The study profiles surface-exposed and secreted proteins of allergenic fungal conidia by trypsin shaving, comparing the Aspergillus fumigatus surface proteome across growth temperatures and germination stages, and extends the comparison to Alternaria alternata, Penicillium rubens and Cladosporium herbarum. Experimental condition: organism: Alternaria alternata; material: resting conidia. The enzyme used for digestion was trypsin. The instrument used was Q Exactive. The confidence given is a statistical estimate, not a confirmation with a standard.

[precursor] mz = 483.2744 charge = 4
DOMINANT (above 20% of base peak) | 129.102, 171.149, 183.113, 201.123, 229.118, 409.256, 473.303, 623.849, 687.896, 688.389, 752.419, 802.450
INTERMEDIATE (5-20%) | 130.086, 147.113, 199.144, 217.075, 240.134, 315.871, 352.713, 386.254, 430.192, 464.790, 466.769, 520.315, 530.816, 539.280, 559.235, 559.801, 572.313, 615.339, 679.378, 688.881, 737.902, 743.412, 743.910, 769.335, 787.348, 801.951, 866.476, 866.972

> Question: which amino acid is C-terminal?
Lysine (K).

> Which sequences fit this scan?
1) VVEVEKADDIRRPYIK - 0.99

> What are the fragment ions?
129.10 (y1-H2O), 130.09 (y1-NH3), 147.11 (y1), 171.15 (a2), 199.14 (b2), 201.12 (VE-CO internal), 229.12 (VE internal), 315.87 (y7^3+), 430.19 (KADD internal), 464.79 (y7-NH3^2+), 473.30 (y7^2+), 520.32 (y4), 530.82 (y8^2+), 615.34 (y10-NH3^2+), 623.85 (y10^2+), 679.38 (y11-NH3^2+), 687.90 (y11^2+), 743.41 (y12-H2O^2+), 743.91 (y12-NH3^2+), 752.42 (y12^2+), 801.95 (y13^2+), 802.45 (y13^2+ isotope), 866.48 (y14^2+), 866.97 (y14^2+ isotope)